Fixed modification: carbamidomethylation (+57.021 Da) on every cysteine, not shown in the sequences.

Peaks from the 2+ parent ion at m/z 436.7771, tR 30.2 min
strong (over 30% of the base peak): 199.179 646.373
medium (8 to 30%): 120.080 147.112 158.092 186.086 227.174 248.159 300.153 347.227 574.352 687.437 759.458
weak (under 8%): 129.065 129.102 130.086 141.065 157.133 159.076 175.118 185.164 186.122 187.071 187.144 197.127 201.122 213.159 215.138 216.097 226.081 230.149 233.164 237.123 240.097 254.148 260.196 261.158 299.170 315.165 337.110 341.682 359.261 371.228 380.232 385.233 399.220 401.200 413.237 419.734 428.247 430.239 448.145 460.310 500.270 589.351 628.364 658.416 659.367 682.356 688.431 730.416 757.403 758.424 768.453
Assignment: LIGEIVTK
Reliability: 99%
Molecular formula: C40H73N9O12; Calculated monoisotopic mass: 871.5379 Da; Precursor error: +2.0 ppm; Intensity explained: 65%; Taxon: Caenorhabditis elegans; Measured neutral mass: 871.540 Da; Residues whose order the peaks leave open: none
Matched peaks:
y1-H2O: 129.10
y1-NH3: 130.09
y1: 147.11
int. GE-CO: 159.08
int. IV-CO: 185.16
int. GE: 187.07
a2: 199.18
int. VT: 201.12
int. IV: 213.16
b2: 227.17
y2-H2O: 230.15
y2: 248.16
int. IGE: 300.15
y3: 347.23
y7-H2O++: 371.23
y7++: 380.23
int. GEIV: 399.22
b4: 413.24
y4: 460.31
y5: 589.35
y6-H2O: 628.36
y6: 646.37
y7: 759.46

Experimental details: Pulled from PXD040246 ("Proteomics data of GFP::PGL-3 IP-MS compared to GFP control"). The sample was prepared from Caenorhabditis elegans. Sample details: material: embryos; treatment: heat stress (26 °C); extract: GFP-Trap immunoprecipitation. Digested with trypsin. MS/MS on Orbitrap Exploris 480, fragmentation by HCD.